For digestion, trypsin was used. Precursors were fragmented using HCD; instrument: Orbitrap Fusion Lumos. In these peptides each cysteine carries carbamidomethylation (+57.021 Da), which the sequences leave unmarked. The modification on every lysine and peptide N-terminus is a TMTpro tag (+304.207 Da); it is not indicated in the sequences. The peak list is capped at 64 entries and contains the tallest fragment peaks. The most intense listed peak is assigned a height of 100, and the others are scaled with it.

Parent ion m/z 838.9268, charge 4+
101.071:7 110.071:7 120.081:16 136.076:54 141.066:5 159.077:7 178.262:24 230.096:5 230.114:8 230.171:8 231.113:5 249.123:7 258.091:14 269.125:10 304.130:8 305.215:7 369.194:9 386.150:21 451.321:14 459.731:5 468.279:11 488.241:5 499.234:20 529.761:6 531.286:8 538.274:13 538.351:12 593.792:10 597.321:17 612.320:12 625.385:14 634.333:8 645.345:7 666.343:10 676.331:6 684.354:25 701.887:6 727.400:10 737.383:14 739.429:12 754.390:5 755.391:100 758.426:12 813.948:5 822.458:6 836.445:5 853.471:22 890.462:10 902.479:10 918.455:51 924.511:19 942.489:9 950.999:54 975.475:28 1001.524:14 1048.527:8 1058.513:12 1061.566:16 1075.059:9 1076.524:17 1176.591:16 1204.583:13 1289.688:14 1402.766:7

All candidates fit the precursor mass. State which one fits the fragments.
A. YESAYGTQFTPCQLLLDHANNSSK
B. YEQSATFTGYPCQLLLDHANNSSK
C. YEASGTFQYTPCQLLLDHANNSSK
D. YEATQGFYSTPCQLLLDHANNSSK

(A)

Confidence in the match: 99%
Peak assignments:
mz,ion
755.39,b4
136.08,imm(Y)
951.00,y14²⁺
918.46,b5
975.48,b6
684.35,b3
853.47,y5
386.15,internal PCQ
499.23,internal PCQL
924.51,y6
597.32,b2
1076.52,b7
120.08,imm(F)
1176.59,y8
1061.57,y7
625.39,y3
258.09,internal PC
451.32,y1
737.38,b4-H2O
1001.52,y15²⁺
1289.69,y9
1204.58,b8
538.35,y2
739.43,y4
758.43,y11²⁺
612.32,internal PCQLL
1058.51,b7-H2O
468.28,b1
902.48,y13²⁺
727.40,a4
666.34,b3-H2O
890.46,a5
1075.06,y16²⁺
942.49,y14-NH3²⁺
531.29,y7²⁺
1048.53,a7
634.33,y14³⁺
230.11,internal TQ
110.07,imm(H)
159.08,internal SA
645.35,y9²⁺
1402.77,y10
101.07,imm(Q)
249.12,internal FT
305.22,intact tag
701.89,y10²⁺
822.46,y12²⁺
230.10,internal PC-CO
813.95,y12-NH3²⁺
231.11,internal FT-H2O
141.07,internal SA-H2O
836.45,y5-NH3